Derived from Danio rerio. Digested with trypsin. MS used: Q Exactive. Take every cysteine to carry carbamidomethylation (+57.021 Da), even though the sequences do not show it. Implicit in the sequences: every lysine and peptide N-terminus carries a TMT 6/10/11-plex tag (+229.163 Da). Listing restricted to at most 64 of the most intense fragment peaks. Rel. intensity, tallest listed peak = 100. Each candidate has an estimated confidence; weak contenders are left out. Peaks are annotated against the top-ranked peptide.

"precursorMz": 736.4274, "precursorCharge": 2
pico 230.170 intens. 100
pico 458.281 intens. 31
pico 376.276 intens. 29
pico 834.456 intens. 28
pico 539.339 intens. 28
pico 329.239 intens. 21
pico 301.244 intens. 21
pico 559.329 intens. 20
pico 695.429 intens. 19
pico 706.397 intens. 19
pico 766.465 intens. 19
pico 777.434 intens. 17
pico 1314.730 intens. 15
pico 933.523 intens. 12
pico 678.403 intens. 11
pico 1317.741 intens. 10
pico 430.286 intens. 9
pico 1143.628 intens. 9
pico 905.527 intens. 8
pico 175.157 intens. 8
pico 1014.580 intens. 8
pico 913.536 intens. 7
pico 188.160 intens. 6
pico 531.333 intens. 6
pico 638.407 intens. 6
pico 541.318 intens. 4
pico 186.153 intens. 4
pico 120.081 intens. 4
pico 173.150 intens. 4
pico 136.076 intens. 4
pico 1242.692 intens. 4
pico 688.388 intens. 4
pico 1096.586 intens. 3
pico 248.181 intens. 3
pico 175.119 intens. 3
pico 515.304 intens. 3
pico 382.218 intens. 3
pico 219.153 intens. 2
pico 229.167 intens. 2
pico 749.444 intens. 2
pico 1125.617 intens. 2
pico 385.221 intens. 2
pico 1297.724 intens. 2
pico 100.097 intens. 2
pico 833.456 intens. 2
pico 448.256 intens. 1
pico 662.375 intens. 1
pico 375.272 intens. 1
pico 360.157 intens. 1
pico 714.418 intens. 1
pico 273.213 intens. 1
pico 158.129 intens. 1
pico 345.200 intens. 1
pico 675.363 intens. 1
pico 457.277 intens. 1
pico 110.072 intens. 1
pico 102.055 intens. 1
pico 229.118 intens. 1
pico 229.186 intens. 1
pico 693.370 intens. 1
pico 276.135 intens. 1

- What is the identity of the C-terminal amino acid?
  Residue: lysine (K).

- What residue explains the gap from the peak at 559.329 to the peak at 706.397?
  gap=147.068; residue=phenylalanine (F); residue mass=147.068

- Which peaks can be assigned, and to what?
  - 376.276: y1
- 539.339: y2
- 638.407: y3
- 695.429: y4
- 766.465: y5
- 913.536: y6
- 1014.580: y7
- 1143.628: y8
- 329.239: b1
- 458.281: b2
- 559.329: b3
- 706.397: b4
- 777.434: b5
- 834.456: b6
- 933.523: b7
- 1096.586: b8
- 678.403: y4-NH3
- 749.444: y5-NH3
- 1125.617: y8-H2O
- 541.318: b3-H2O
- 688.388: b4-H2O
- 301.244: a1
- 430.286: a2
- 531.333: a3
- 905.527: a7
- 276.135: FAG internal
- 102.055: immonium E
- 120.081: immonium F
- 136.076: immonium Y
- 230.170: whole tag

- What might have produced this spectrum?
    VETFAGVYK (99%)

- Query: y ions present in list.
  y1, y2, y3, y4, y5, y6, y7 and y8.

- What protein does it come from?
  Small ribosomal subunit protein eS7 (rps7, P62084), residues 170 to 178.